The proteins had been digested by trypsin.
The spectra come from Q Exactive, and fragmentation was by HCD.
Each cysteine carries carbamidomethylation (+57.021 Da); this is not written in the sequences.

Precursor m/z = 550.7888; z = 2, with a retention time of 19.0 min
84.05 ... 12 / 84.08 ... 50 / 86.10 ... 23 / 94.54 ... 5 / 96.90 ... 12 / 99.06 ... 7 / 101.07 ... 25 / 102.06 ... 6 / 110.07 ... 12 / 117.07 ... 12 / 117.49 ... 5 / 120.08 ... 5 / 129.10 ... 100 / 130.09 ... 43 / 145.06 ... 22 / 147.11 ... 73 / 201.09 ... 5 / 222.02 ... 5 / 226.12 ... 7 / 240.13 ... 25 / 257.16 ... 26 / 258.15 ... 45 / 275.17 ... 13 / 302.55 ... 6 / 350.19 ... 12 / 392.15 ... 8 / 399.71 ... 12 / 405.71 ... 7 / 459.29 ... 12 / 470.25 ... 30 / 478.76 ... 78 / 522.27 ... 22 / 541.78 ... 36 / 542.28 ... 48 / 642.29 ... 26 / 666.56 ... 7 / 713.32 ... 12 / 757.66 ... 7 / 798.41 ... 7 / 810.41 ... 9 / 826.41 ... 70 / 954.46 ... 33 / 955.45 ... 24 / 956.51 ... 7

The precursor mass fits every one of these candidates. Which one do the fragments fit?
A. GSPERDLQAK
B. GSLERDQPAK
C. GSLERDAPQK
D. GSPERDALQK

Choice D (GSPERDALQK).

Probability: 99%
Identified fragments:
- y1 +K, 147.11
- y2 +Q, 275.17
- y4 +AL, 459.29
- y8, 956.51
- y8++, 478.76
- y9++ +S, 522.27
- b2 +GS, 145.06
- b6, 642.29
- b7 +A, 713.32
- b8 +L, 826.41
- b9 +Q, 954.46
- y1-H2O, 129.10
- y1-NH3, 130.09
- y2-H2O, 257.16
- y2-NH3, 258.15
- y8-NH3++, 470.25
- a2, 117.07
- a8, 798.41
- prec-H2O++, 541.78
- prec-NH3++, 542.28
- E-H2O immonium, 84.05
- K-NH3 immonium, 84.08
- L/I immonium, 86.10
- Q immonium, 101.07
- E immonium, 102.06